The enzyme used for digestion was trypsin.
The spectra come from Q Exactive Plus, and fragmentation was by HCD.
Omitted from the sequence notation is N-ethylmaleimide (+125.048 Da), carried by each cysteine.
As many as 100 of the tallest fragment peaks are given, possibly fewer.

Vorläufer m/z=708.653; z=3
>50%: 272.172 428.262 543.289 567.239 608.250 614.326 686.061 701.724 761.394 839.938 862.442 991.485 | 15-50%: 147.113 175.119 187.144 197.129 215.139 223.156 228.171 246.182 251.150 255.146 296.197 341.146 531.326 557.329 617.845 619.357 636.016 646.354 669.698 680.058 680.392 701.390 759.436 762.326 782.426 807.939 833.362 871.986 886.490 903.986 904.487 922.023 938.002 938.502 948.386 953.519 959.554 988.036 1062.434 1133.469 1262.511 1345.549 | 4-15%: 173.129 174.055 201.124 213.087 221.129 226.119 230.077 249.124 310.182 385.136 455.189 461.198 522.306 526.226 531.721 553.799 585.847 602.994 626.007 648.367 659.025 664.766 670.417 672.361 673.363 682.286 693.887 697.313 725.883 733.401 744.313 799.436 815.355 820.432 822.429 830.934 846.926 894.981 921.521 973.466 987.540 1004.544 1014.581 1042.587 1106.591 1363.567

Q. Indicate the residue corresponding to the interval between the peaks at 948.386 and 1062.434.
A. The gap amounts to 114.048; the matching residue is asparagine (N) at residue mass 114.043.

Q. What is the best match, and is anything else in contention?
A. HLCEPGADNAETFADGVPR
Chance of being right: 0.99

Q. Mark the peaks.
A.
- y1, 175.119
- internal-VP, 197.129
- internal-TF-CO, 221.129
- a2, 223.156
- internal-PGA, 226.119
- internal-DN, 230.077
- internal-TF, 249.124
- b2, 251.150
- y2-NH3, 255.146
- y2, 272.172
- internal-PGAD, 341.146
- y4, 428.262
- internal-PGADN, 455.189
- b3-H2O, 461.198
- internal-PGADNA, 526.226
- b9++, 531.721
- y5, 543.289
- b10++, 567.239
- b4, 608.250
- y6, 614.326
- b12++, 682.286
- b6-H2O, 744.313
- y7, 761.394
- b6, 762.326
- b7-H2O, 815.355
- b7, 833.362
- y8, 862.442
- b8, 948.386
- y9-H2O, 973.466
- y9, 991.485
- b9, 1062.434
- b10, 1133.469
- b11, 1262.511
- b12-H2O, 1345.549
- b12, 1363.567

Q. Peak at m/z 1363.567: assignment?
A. The peak at m/z 1363.567 is the ion b12, which here means the first 12 residues (HLCEPGADNAET), charge 1+.

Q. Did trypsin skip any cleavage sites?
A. Missed cleavages: none.

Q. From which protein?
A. Chromodomain-helicase-DNA-binding protein Mi-2 homolog (Mi-2, O97159), residues 1461 to 1479; the same sequence is also encoded elsewhere (other genes: 1).